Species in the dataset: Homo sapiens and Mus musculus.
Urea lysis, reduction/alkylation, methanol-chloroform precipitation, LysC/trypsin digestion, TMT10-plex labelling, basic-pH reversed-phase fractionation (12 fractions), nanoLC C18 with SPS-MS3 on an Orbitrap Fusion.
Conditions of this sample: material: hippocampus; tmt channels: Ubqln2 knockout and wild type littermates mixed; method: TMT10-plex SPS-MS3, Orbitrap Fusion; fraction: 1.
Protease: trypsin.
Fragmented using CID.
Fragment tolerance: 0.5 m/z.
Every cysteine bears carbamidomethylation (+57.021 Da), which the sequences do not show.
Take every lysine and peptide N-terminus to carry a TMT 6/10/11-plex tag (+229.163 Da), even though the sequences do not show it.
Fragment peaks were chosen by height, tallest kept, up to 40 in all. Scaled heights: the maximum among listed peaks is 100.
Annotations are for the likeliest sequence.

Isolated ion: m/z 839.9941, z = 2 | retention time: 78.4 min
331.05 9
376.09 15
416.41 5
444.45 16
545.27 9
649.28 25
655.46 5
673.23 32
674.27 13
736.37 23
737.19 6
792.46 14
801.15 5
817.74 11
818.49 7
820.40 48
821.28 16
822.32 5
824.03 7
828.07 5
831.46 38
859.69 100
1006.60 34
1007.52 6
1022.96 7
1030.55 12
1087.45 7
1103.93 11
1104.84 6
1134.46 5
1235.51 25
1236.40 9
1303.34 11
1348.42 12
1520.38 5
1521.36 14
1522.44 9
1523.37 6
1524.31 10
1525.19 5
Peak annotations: 331.05 -> b1; 376.09 -> y1; 416.41 -> a2; 444.45 -> b2; 545.27 -> b3; 649.28 -> y4; 655.46 -> b4-H2O; 673.23 -> b4; 674.27 -> b4 M+1; 792.46 -> a5; 820.40 -> b5; 821.28 -> b5 M+1; 859.69 -> y6; 1006.60 -> y7; 1007.52 -> y7 M+1; 1030.55 -> b7; 1087.45 -> b8; 1134.46 -> y8; 1235.51 -> y9; 1236.40 -> y9 M+1; 1348.42 -> y10
Top candidate: TITQFPIGSEK
Estimated probability: 0.99
Runners-up: none
Modifications: only the fixed ones | Molecular formula: C71[13C]8H129N15[15N]2O22 | Precursor error: +1.7 ppm | Intensity explained: 69% | Cleavages seen: 8 of 10 | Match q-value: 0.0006 | Protein: Thrombospondin type-1 domain-containing protein 7A (Thsd7a, Q69ZU6) | Location: 380-390 | Precursor neutral mass: 1677.974 Da